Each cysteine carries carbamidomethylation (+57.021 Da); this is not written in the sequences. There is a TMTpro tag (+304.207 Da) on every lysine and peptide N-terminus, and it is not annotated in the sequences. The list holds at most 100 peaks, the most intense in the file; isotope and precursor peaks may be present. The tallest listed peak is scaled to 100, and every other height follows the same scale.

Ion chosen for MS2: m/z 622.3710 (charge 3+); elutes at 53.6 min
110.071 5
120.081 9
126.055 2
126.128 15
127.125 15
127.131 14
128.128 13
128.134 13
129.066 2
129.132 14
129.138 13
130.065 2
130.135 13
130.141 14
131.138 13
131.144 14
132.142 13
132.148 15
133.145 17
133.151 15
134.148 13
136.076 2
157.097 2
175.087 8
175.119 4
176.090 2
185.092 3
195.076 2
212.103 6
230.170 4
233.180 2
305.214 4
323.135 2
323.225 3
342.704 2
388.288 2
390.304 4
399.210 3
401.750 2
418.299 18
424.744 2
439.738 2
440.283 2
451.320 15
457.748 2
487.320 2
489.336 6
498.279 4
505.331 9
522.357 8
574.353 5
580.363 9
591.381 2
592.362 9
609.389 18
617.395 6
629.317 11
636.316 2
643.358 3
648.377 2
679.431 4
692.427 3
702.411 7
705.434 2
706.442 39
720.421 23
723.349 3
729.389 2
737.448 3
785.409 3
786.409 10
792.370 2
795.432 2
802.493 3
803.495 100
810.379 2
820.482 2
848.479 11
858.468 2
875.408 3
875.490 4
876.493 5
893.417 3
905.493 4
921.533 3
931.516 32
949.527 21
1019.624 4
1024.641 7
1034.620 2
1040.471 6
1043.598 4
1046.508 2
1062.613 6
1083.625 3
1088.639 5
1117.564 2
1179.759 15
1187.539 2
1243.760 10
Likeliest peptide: ISSQQTIPPSAK [99%]
Modifications: only the fixed ones; Theoretical neutral mass: 1864.0915 Da; Precursor error: -0.2 ppm; Matched intensity: 71%; Bond coverage: 11 of 11; Taxon: Rattus norvegicus; Measured neutral mass: 1864.091 Da; Residues whose order the peaks leave open: none
Fragment matches: [(451.32, "y1"), (522.36, "y2"), (609.39, "y3"), (706.44, "y4"), (803.50, "y5"), (418.30, "b1"), (505.33, "b2"), (592.36, "b3"), (720.42, "b4"), (848.48, "b5"), (949.53, "b6"), (1062.61, "b7"), (591.38, "y3-H2O"), (487.32, "b2-H2O"), (574.35, "b3-H2O"), (702.41, "b4-H2O"), (931.52, "b6-H2O"), (390.30, "a1"), (692.43, "a4"), (820.48, "a5"), (921.53, "a6"), (1034.62, "a7"), (157.10, "internal PS-CO"), (185.09, "internal PS"), (305.21, "tag ion"), (126.13, "reporter ion"), (127.13, "reporter ion"), (127.13, "reporter ion"), (128.13, "reporter ion"), (128.13, "reporter ion"), (129.13, "reporter ion"), (129.14, "reporter ion"), (130.14, "reporter ion"), (130.14, "reporter ion"), (131.14, "reporter ion"), (131.14, "reporter ion"), (132.14, "reporter ion"), (132.15, "reporter ion"), (133.15, "reporter ion"), (133.15, "reporter ion"), (134.15, "reporter ion")]

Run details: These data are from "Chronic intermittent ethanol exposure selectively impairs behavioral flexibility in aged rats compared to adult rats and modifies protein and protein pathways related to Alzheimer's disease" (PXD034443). Species sampled: Rattus norvegicus. Recorded for this sample: material: hippocampus; time: young adult (8 weeks old at start); tmt mix: ethanol gavage and water gavage rats; fraction: 10. The digesting enzyme was trypsin. Recorded on Q Exactive HF.